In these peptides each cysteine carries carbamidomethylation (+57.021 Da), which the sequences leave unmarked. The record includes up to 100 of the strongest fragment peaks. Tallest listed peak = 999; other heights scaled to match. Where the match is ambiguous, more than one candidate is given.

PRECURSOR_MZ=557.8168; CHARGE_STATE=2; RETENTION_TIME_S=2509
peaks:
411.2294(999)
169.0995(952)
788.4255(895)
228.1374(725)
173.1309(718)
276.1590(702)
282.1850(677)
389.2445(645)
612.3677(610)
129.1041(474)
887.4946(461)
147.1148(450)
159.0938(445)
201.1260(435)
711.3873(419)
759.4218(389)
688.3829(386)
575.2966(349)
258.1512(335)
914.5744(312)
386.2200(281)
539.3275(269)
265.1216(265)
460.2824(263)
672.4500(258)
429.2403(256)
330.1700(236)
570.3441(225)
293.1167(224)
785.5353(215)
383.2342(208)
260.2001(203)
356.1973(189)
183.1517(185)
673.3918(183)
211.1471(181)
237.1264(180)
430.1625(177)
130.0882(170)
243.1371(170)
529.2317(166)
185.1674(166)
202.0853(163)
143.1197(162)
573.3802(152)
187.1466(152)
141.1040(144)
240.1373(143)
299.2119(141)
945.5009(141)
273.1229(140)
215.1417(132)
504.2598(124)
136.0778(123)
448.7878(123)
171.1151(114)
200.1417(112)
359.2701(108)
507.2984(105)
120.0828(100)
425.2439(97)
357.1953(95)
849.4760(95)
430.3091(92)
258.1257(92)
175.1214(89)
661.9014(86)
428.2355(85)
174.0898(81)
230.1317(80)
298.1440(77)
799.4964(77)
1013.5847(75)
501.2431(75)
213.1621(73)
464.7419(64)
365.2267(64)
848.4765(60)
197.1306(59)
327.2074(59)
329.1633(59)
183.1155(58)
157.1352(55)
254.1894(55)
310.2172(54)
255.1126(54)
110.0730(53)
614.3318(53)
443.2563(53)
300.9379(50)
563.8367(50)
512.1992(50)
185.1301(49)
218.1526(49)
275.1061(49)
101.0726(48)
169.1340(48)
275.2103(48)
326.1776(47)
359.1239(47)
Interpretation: GGLVDNEAVLK, probability 99%
Mods: none; Elemental formula: C48H83N13O17; Error: +14.4 ppm; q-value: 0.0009; Order not shown by the fragments: G1-L3, N6-E7
Assigned peaks: {"129.1041": "y1-H2O", "130.0882": "y1-NH3", "147.1148": "y1", "200.1417": "a3", "228.1374": "b3", "260.2001": "y2", "299.2119": "a4", "327.2074": "b4", "359.2701": "y3", "430.3091": "y4", "673.3918": "y6", "788.4255": "y7", "887.4946": "y8"}
Likely also present: SLEIVANLKK/2 at m/z 557.85, with b2 201.1260, y2 275.2103, b3 330.1700, b4 443.2563, y5 573.3802, y6 672.4500, y7 785.5353, y8 914.5744

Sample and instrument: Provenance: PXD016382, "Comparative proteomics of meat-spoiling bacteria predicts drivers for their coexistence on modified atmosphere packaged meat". Cells lysed in 8 M urea by bead beating, reduced (DTT), alkylated (chloroacetamide), trypsin digested, desalted; nanoLC C18 50 min gradient on Q Exactive HF-X, DDA, HCD, positive mode, label-free quantification. Recorded for this sample: material: bacterial cells; medium: meat simulation medium; time: exponential growth phase. Digest: trypsin. MS instrument: Q Exactive HF-X | fragmentation: HCD.